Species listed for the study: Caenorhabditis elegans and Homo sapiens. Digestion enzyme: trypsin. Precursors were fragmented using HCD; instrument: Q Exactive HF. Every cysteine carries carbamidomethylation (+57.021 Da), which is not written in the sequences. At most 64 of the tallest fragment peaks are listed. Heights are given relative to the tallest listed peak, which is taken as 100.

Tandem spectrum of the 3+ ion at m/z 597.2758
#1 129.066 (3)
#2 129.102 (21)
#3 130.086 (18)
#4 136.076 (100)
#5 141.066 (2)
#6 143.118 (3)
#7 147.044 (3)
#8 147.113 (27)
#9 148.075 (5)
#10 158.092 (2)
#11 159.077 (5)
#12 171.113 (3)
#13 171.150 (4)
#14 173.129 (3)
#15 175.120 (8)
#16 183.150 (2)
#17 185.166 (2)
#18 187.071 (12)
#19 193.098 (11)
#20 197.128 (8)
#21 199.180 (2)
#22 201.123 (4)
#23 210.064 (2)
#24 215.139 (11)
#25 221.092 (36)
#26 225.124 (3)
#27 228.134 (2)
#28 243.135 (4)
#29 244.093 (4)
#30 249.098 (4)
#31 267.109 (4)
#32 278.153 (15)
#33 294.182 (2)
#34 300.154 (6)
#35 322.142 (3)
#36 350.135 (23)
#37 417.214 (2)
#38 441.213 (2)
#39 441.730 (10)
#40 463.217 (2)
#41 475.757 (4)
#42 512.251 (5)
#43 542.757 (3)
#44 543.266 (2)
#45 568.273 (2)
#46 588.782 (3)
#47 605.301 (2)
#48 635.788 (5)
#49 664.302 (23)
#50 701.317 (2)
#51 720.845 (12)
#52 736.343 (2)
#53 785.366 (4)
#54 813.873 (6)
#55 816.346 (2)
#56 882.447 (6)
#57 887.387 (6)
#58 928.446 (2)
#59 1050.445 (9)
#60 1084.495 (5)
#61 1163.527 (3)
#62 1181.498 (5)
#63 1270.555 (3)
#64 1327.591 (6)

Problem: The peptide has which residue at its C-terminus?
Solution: Lysine, K.

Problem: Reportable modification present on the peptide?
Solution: None.

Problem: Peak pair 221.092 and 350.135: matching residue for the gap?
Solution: That is a gap of 129.043, so it matches glutamate (E) (residue mass 129.043).

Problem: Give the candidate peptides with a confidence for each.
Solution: YGELGGESDVRDAYMK
Conf.: 0.99

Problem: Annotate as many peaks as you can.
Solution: 147.113 is y1+, 278.153 is y2+, 441.213 is y3+, 512.251 is y4+, 882.447 is y7+, 441.730 is y7++, 1084.495 is y9+, 542.757 is y9++, 1270.555 is y11+, 635.788 is y11++, 1327.591 is y12+, 664.302 is y12++, 720.845 is y13++, 785.366 is y14++, 813.873 is y15++, 221.092 is b2+, 350.135 is b3+, 463.217 is b4+, 1163.527 is b11+, 129.102 is y1-H2O+, 130.086 is y1-NH3+, 193.098 is a2+, 322.142 is a3+, 143.118 is internal-LG-CO, 159.077 is internal-GE-CO, 171.113 is internal-LG, 187.071 is internal-GE, 215.139 is internal-EL-CO, 225.124 is internal-EL-H2O, 228.134 is internal-LGG, 243.135 is internal-EL, 244.093 is internal-GGE, 300.154 is internal-GEL, 136.076 is Y immonium

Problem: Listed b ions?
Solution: b2, b3, b4 and b11.

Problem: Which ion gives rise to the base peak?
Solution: m/z 136.076 is labelled Y immonium, which refers to the immonium ion of tyrosine.

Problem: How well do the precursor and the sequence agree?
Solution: The mass error is +3.7 ppm, as the calculated m/z is 597.2736.

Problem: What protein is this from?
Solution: NADH dehydrogenase [ubiquinone] 1 beta subcomplex subunit 10 (ndub-10, Q93831, Caenorhabditis elegans), residues 146 to 161.